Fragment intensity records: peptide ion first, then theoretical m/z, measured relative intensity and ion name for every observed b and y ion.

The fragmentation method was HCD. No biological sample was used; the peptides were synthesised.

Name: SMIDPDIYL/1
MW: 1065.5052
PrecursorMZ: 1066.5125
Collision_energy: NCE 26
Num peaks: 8
219.080 150 b2
447.191 210 b4
544.244 80 b5
620.329 769 y5
659.271 250 b6
735.356 90 y6
772.355 999 b7
935.418 360 b8

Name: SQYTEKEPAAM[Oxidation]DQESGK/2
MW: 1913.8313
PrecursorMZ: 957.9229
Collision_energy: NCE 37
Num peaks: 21
147.113 80 y1
204.134 160 y2
216.098 999 b2
291.166 360 y3
379.161 230 b3
420.209 100 y4
480.209 110 b4
548.267 150 y5
609.251 40 b5
663.294 140 y6
737.346 30 b6
810.330 40 y7
850.378 20 y15++
866.389 210 b7
881.367 50 y8
952.404 40 y9
1034.479 10 b9
1049.457 200 y10
1105.516 10 b10
1178.499 40 y11
1306.594 20 y12

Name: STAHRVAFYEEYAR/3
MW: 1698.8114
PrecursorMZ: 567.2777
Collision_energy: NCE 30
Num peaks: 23
175.119 100 y1
189.087 110 b2
246.156 70 y2
277.146 110 b5++
326.680 150 b6++
362.198 370 b7++
409.219 170 y3
415.688 60 y6++
435.733 310 b8++
517.264 70 b9++
538.262 480 y4
581.786 130 b10++
646.307 90 b11++
652.325 170 y10++
667.305 470 y5
720.855 539 y11++
723.390 140 b7
756.373 999 y12++
806.897 120 y13++
830.368 320 y6
870.458 200 b8
977.436 160 y7
1048.473 90 y8

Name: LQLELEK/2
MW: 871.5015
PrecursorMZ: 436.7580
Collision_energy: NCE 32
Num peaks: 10
147.113 230 y1
242.150 470 b2
276.155 270 y2
355.234 30 b3
380.216 10 y6++
389.239 410 y3
484.277 40 b4
518.282 240 y4
631.366 999 y5
759.425 290 y6

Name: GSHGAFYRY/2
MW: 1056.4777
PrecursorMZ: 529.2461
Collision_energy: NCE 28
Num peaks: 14
182.081 180 y1
282.120 180 b3
338.182 20 y2
339.141 80 b4
410.178 60 b5
438.709 80 b8++
457.219 999 y7++
500.735 110 y8++
501.246 90 y3
557.247 30 b6
648.314 150 y4
719.351 170 y5
776.373 759 y6
913.432 30 y7

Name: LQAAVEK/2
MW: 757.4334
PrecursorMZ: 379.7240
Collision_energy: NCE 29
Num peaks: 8
147.113 210 y1
242.150 440 b2
276.155 300 y2
313.187 50 b3
375.224 150 y3
446.261 170 y4
517.298 999 y5
645.357 360 y6

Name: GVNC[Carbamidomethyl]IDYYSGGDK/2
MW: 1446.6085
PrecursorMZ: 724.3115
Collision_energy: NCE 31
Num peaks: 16
136.074 160 imm(Y)
147.113 130 y1
157.097 240 b2
262.140 50 y2
271.140 140 b3
319.161 60 y3
376.183 220 y4
431.171 90 b4
463.215 390 y5
589.245 30 y10++
626.278 340 y6
789.341 330 y7
904.368 999 y8
1017.452 500 y9
1177.483 200 y10
1291.526 150 y11

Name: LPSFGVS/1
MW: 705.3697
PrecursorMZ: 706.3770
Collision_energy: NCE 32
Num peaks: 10
205.118 110 y2
211.144 549 b2
262.140 70 y3
298.176 649 b3
409.208 220 y4
445.245 250 b4
496.240 30 y5
502.266 400 b5
593.293 999 y6
601.334 559 b6

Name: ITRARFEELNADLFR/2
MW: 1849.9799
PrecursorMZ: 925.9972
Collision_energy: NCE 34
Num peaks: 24
175.119 416 y1
215.139 55 b2
322.187 83 y2
371.240 83 b3
435.271 999 y3
502.270 28 b8++
550.298 55 y4
598.378 28 b5
615.833 28 b10++
621.336 55 y5
708.865 500 b12++
735.378 55 y6
740.881 55 y12++
765.407 55 b13++
818.931 28 y13++
838.941 111 b14++
848.462 333 y7
874.489 139 b7
977.505 166 y8
1003.532 28 b8
1106.548 83 y9
1253.616 139 y10
1416.723 139 b12
1676.875 28 b14

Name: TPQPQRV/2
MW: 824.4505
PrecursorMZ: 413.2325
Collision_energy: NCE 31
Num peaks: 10
199.108 50 b2
250.153 20 y4++
274.187 50 y2
327.166 20 b3
354.693 30 b6++
362.709 130 y6++
402.246 30 y3
499.299 999 y4
627.357 240 y5
724.410 80 y6

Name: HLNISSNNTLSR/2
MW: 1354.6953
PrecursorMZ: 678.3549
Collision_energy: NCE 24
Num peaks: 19
175.119 60 y1
251.150 559 b2
262.151 40 y2
365.193 150 b3
375.235 80 y3
396.204 80 y7++
476.283 80 y4
478.277 110 b4
496.262 320 y9++
553.283 140 y10++
565.309 80 b5
590.326 150 y5
652.341 70 b6
704.369 290 y6
766.384 40 b7
791.401 420 y7
878.433 290 y8
991.517 999 y9
1105.560 90 y10

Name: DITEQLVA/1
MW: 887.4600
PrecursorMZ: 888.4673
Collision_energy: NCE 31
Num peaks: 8
189.123 50 y2
229.118 549 b2
330.166 589 b3
430.266 50 y4
459.209 460 b4
587.267 999 b5
700.351 839 b6
799.420 100 b7